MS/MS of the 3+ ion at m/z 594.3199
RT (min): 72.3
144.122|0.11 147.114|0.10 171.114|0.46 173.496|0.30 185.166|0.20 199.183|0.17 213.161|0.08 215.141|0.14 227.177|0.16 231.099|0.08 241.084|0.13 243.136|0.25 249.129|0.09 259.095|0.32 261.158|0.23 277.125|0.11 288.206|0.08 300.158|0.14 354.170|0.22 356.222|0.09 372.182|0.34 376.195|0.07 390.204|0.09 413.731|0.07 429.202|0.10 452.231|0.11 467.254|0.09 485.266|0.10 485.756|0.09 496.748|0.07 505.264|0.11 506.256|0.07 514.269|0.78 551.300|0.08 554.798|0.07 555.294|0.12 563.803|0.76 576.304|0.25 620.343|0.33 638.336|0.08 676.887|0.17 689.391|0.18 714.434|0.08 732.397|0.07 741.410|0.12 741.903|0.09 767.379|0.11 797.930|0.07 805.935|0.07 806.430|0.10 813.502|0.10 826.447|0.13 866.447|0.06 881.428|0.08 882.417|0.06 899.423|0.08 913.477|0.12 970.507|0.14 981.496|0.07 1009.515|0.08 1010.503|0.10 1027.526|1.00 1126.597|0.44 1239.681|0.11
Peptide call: GLEELLVGGSHLK[Carboxymethyl]ENK (0.75)
Measured neutral mass: 1779.938 Da
Peaks accounted for:
- 1027.526: y9
- 514.269: y9^2
- 563.803: y10^2
- 171.114: b2
- 1126.597: y10
- 372.182: internal LEE
- 620.343: y11^2
- 259.095: internal EE
- 576.304: y4
- 243.136: internal LE
- 261.158: y2
- 354.170: internal LEE-H2O
- 185.166: internal LV-CO
- 689.391: y5
- 676.887: y12^2
- 199.183: internal LL-CO
- 227.177: internal LL
- 215.141: internal LE-CO
- 300.158: b3
- 970.507: y8
- 241.084: internal EE-H2O
- 826.447: y6
- 555.294: y10-NH3^2
- 913.477: y7
- 741.410: y13^2
- 505.264: y9-H2O^2
- 1239.681: y11
- 147.114: y1
- 485.266: internal LEEL
- 429.202: b4
- 1010.503: y9-NH3
- 485.756: y8^2
- 356.222: internal ELL
- 390.204: y3
- 213.161: internal LV
- 231.099: internal EE-CO
- 1009.515: y9-H2O
- 413.731: y6^2
- 732.397: y13-H2O^2
- 805.935: y14^2
- 554.798: y10-H2O^2

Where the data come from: Sample source (organism): Sus scrofa. Recorded for this sample: material: small intestinal submucosa; treatment: decellularized (commercial). The protease used was trypsin. Instrument for these spectra: Orbitrap Fusion.